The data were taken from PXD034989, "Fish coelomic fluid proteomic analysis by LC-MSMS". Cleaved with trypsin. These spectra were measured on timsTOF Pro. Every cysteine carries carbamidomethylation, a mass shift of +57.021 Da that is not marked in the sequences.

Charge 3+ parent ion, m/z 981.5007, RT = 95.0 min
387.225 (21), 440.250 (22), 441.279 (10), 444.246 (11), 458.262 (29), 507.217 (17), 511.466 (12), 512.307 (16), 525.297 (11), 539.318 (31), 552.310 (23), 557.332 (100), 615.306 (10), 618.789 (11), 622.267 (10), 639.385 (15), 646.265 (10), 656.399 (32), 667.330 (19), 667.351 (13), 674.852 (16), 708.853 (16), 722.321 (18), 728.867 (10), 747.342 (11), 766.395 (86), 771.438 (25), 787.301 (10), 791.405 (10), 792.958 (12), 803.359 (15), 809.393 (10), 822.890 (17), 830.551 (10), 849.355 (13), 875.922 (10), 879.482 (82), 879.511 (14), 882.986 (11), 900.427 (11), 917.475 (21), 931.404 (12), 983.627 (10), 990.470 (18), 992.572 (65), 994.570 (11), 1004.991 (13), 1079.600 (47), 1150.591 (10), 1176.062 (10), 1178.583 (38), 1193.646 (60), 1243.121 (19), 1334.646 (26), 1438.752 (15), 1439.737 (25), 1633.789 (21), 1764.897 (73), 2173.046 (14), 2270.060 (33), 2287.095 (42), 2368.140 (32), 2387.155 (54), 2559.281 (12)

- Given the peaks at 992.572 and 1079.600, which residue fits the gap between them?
  The two peaks differ by 87.028; this matches serine (S), residue mass 87.032.

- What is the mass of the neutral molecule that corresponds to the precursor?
  Using (m/z − 1.00728) × 3, the mass is 2941.480 Da.

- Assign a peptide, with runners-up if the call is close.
  SSVLAVVNM(+15.99)FNPTGASSANSLIVDEYLK (0.99)

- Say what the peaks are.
  387.225 (b4+), 440.250 (y7++), 458.262 (b5+), 539.318 (b6-H2O+), 552.310 (y4+), 557.332 (b6+), 656.399 (b7+), 667.330 (y5+), 667.351 (y12-H2O++), 766.395 (y6+), 879.482 (y7+), 917.475 (b9+), 992.572 (y8+), 1004.991 (y19-NH3++), 1079.600 (y9+), 1150.591 (a11+), 1178.583 (b11+), 1193.646 (y10+), 1243.121 (y23++), 1438.752 (y13+), 1764.897 (y17+), 2173.046 (y20+), 2270.060 (y21-NH3+), 2287.095 (y21+), 2368.140 (y22-H2O+)

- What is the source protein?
  Carboxylic ester hydrolase (ces3, A0A8C9ZGY3, Sander lucioperca), residues 362 to 389.

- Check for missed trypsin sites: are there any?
  No missed cleavages.